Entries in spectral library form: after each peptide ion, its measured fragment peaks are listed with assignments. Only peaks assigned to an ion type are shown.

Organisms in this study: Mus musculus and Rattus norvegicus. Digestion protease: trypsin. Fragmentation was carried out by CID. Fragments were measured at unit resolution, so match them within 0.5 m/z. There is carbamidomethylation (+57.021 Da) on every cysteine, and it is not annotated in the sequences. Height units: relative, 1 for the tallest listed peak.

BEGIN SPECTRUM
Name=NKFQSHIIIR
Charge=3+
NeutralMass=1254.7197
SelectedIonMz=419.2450
175.1:0.123 <y1>
243.2:0.034 <b2>
288.1:0.085 <y2>
326.2:0.086 <y5^2>
369.8:0.105 <y6^2>
371.8:0.112 <b6^2>
381.2:0.109 <y9^3>
390.2:0.051 <b3>
498.4:0.080 <y8-H2O^2>
507.4:1.000 <y8^2>
514.3:0.406 <y4>
515.3:0.087 <y4 M+1>
571.1:0.170 <y9^2>
651.4:0.047 <y5>
738.4:0.094 <y6>
739.4:0.027 <y6 M+1>
742.3:0.043 <b6>
END SPECTRUM
Match probability: 0.99

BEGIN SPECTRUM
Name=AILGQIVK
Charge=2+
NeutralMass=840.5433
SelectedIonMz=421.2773
157.1:0.205 <a2>
185.1:0.205 <b2>
246.1:0.023 <y2>
298.2:0.068 <b3>
329.2:0.067 <y6^2>
385.8:0.043 <y7^2>
483.4:0.030 <b5>
487.3:0.024 <y4>
544.3:0.290 <y5>
657.4:1.000 <y6>
658.3:0.019 <y6 M+1>
695.4:0.042 <b7>
END SPECTRUM
Match probability: 0.99